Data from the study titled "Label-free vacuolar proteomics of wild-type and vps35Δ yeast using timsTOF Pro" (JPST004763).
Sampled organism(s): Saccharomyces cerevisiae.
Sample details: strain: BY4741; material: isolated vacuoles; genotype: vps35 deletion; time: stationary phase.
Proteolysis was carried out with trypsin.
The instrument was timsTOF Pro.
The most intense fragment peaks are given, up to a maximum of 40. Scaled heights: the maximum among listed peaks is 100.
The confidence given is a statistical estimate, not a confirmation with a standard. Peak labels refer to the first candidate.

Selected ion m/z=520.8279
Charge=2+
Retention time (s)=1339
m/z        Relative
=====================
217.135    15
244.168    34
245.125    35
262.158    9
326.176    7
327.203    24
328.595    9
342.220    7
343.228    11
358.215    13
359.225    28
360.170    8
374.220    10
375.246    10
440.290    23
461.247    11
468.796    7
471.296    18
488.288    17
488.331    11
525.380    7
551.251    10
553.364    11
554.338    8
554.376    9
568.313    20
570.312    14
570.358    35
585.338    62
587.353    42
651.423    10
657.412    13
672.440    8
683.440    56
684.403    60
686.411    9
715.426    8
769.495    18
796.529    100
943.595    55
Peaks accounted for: 244.168 is y2, 570.358 is y5, 683.440 is y6, 342.220 is y6^2+, 796.529 is y7, 943.595 is y8, 245.125 is b2, 358.215 is b3, 471.296 is b4, 585.338 is b5, 684.403 is b6, 568.313 is b5-17, 217.135 is a2, 327.203 is int(INV), 488.288 is int(FLIN)
Possible peptides:
1) PFLINVLPK (prob. 0.90)
Modified residues: none | Formula: C52H85N11O11 | Calculated mass: 1039.6430 Da | Intensity explained: 64% | Precursor neutral mass: 1039.641 Da | Order taken from the database: P8-K9